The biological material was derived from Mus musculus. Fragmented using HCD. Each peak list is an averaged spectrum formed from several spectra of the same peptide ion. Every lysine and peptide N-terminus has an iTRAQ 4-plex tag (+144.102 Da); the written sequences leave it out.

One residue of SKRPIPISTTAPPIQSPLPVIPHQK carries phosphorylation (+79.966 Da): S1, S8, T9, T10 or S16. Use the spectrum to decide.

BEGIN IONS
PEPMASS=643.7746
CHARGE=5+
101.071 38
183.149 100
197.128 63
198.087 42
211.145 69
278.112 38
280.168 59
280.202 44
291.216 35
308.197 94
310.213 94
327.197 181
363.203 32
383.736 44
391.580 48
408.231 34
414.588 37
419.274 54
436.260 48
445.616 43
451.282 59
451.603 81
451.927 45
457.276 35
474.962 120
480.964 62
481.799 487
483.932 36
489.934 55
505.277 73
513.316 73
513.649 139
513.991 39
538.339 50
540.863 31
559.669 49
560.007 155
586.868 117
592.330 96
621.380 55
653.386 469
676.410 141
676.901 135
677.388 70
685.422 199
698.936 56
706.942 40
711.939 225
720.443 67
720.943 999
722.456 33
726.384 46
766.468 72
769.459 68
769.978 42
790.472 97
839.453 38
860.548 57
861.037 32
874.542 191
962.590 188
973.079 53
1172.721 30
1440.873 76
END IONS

The modification must be on S16, not on T10, to fit y14+++ at 592.330, b11++ at 720.943 and b11 at 1440.873. Evidence: y14+++ at 592.330, b11++ at 720.943 and b11 at 1440.873. Fits S16. Does not fit T9. ion(s): y14+++ at 592.330, b11++ at 720.943 and b11 at 1440.873 | fits: S16 | does not fit: S8. site: S16 | peptide: SKRPIPISTTAPPIQS[Phospho]PLPVIPHQK.

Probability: 99%
Labelled peaks: 101.07 (imm(Q)), 183.15 (internal-PI-CO), 197.13 (internal-PV), 211.15 (internal-PI), 291.22 (y1), 308.20 (internal-PIP), 310.21 (internal-LPV), 327.20 (y4++), 383.74 (y5++), 391.58 (y9+++), 419.27 (y2), 436.26 (internal-PPIQ), 480.96 (b11+++), 481.80 (y7++), 489.93 (y11+++), 513.32 (b12+++), 538.34 (y8++), 540.86 (b7++), 586.87 (y9++), 592.33 (y14+++), 621.38 (y10-H3PO4++), 653.39 (y4), 676.41 (b10-H2O++), 676.90 (b10-NH3++), 685.42 (b10++), 711.94 (b11-H2O++), 720.94 (b11++), 766.47 (y5), 769.46 (b12++), 790.47 (y13-H3PO4++), 839.45 (y13++), 874.54 (b14++), 962.59 (y7), 973.08 (b16-H3PO4++), 1172.72 (y9), 1440.87 (b11)